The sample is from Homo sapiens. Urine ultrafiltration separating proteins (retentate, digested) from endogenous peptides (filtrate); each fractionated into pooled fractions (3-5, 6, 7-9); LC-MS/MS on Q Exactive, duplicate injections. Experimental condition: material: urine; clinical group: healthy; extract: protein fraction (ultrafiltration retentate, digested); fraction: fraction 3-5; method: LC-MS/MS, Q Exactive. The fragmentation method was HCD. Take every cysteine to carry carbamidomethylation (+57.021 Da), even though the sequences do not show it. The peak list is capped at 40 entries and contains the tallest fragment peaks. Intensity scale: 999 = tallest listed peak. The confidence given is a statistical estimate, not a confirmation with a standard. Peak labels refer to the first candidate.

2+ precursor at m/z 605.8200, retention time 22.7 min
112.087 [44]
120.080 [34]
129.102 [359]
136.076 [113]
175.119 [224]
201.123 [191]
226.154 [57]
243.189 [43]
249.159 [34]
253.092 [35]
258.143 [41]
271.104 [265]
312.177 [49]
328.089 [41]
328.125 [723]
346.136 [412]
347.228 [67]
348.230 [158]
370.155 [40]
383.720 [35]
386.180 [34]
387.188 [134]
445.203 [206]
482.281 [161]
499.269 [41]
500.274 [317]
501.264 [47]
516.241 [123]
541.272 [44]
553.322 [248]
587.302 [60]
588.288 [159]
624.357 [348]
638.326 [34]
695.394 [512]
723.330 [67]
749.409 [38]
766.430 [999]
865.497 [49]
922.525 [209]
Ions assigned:
766.43: y8
328.13: b4-H2O
695.39: y7
346.14: b4
624.36: y6
271.10: b3-H2O
553.32: y5
175.12: y1
922.53: y10
445.20: b5
482.28: y4
516.24: b6
312.18: y2
865.50: y9
112.09: immonium R-NH3
258.14: TGV internal
749.41: y8-NH3
383.72: y8^2
Candidate: (+43.01)-GSTGVAAAAGLHR
Confidence in the match: secure, 99%
Modifications: carbamylation on the N-terminus
Mass error: +3.3 ppm
Matched intensity: 69%
Protein: Alpha-N-acetylglucosaminidase (NAGLU, P54802)
Position in protein: 79-91
Taxon: Homo sapiens
Order taken from the database: G1-T3, G10-L11